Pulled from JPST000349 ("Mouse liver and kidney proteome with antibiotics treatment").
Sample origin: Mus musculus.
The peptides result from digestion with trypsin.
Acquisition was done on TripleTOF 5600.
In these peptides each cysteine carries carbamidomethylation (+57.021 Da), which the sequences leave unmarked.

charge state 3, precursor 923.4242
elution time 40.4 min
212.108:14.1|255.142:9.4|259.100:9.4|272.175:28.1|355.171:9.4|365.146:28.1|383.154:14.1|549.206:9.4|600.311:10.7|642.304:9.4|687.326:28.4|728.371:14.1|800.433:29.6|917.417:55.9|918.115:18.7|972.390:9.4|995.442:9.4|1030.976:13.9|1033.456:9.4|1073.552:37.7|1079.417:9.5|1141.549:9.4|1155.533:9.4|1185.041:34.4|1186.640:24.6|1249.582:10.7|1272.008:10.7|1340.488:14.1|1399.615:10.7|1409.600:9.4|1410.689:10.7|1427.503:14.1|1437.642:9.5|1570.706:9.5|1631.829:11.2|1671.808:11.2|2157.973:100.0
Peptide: QPSSPNPCASATCSHLCLLSAQEPR
Certainty: 90%
Modifications: only the fixed ones
Elemental formula: C112H182N36O40S3
Calculated mass: 2767.2476 Da
Mass error: +1.1 ppm
Backbone bonds with an ion: 10 of 24
Measured neutral mass: 2767.251 Da
Assigned peaks:
mz,ion
272.175,y(2)
600.311,y(5)
800.433,y(7)
1073.552,y(9)
1186.640,y(10)
1410.689,y(12)
1671.808,y(14)
1030.976,y(18)++
2157.973,y(19)
1185.041,y(21)++
255.142,y(2)-NH3
383.154,b(4)-NH3
917.417,parent-H2O+++